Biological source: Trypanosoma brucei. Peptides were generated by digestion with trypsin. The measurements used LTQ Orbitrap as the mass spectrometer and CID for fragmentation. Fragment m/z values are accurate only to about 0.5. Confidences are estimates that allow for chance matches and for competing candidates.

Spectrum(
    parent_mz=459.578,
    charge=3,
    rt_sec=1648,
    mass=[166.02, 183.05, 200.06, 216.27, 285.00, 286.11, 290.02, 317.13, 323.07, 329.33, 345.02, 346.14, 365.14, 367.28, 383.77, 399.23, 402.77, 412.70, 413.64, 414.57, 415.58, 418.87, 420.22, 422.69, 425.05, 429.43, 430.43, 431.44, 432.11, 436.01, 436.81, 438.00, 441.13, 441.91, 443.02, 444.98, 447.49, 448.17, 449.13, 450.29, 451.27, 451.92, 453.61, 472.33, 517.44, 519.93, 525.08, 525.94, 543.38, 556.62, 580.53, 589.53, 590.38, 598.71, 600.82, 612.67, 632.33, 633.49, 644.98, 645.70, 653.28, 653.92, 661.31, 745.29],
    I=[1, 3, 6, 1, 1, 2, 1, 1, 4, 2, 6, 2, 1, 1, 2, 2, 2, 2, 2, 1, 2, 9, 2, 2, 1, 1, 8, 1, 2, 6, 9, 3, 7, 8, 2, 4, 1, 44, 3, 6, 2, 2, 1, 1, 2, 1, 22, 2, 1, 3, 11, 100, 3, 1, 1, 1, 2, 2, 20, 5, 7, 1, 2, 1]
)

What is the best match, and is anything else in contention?
AQEFRIDQLEK
Conf.: very high, 99%

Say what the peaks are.
y4 at 517.44, y8²⁺ at 525.08, y9²⁺ +E at 589.53, y10²⁺ +Q at 653.28, b2 +AQ at 200.06, y9-H2O²⁺ at 580.53, b2-NH3 at 183.05, a4 at 448.17

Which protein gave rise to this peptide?
Uncharacterized protein (Tb06.30P15.360, Q586H9), residues 284 to 294.

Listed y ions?
y4, y8, y9 and y10.